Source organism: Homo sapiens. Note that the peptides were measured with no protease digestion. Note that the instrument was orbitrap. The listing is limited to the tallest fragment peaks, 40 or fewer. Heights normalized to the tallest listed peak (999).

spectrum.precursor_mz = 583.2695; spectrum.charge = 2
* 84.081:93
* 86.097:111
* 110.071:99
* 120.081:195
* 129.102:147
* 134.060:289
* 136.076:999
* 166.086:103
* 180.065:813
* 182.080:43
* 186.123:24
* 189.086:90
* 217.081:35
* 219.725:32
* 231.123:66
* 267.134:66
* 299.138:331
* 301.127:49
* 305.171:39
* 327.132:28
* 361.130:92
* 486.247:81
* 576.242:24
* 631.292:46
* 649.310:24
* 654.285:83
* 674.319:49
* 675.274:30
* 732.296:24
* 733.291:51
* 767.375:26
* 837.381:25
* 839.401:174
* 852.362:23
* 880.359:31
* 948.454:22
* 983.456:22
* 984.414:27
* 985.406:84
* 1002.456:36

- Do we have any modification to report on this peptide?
  No, there is none to report.

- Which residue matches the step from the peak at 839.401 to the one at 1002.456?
  Taking the difference yields 163.055, in agreement with tyrosine (Y), residue mass 163.063.

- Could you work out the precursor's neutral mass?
  The value is 1164.524 Da, the product of (m/z − 1.00728) and 2.

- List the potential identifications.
  YYGKHYSTF (very strong)

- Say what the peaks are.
  84.081 K-NH3 immonium; 110.071 H immonium; 120.081 F immonium; 136.076 Y immonium; 166.086 y1; 186.123 internal-GK; 189.086 internal-ST; 267.134 y2; 299.138 a2; 301.127 internal-HY; 327.132 b2; 486.247 internal-YGKH; 631.292 b5-H2O; 649.310 b5; 654.285 y5; 839.401 y7; 1002.456 y8